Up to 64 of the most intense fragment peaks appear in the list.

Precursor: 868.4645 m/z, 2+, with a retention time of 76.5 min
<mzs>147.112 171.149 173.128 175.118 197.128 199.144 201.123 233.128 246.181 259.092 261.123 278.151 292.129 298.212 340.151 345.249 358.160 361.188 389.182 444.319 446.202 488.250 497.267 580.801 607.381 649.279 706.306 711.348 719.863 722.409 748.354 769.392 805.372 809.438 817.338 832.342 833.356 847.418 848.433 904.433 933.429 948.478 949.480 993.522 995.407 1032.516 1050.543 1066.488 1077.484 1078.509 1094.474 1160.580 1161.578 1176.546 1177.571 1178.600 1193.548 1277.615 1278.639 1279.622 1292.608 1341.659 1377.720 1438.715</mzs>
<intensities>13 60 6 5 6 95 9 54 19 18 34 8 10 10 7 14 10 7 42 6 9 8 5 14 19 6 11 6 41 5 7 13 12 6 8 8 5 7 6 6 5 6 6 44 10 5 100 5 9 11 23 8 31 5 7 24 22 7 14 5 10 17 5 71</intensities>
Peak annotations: 147.112 = y1, 246.181 = y2, 345.249 = y3, 444.319 = y4, 607.381 = y5, 722.409 = y6, 809.438 = y7, 993.522 = y9, 497.267 = y9^2, 1050.543 = y10, 1178.600 = y11, 1341.659 = y12, 1438.715 = y13, 719.863 = y13^2, 769.392 = y14^2, 199.144 = b2, 298.212 = b3, 1292.608 = b12, 1160.580 = y11-18, 1161.578 = y11-17, 580.801 = y11-18^2, 711.348 = y13-17^2, 171.149 = a2, 197.128 = internal VP, 233.128 = internal PY-28, 261.123 = internal PY, 292.129 = internal YQ, 389.182 = internal PYQ, 446.202 = internal PYQG, 488.250 = internal VPYQ, 649.279 = internal PSSDYV
Candidate sequences:
1. VVVPYQGPSSDYVVVK [99%]
Mods: none; Explained intensity: 74%; Backbone bonds with an ion: 13 of 15; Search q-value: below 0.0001; Taxon: Homo sapiens; Order not fixed by the main ion series: P8-S9

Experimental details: Taxon: Homo sapiens. The sample: material: retinal pigment epithelium, organelle-enriched fraction; clinical group: no AMD (Minnesota Grading System stage 1). Peptides were generated by digestion with trypsin. Run on Orbitrap Fusion Lumos.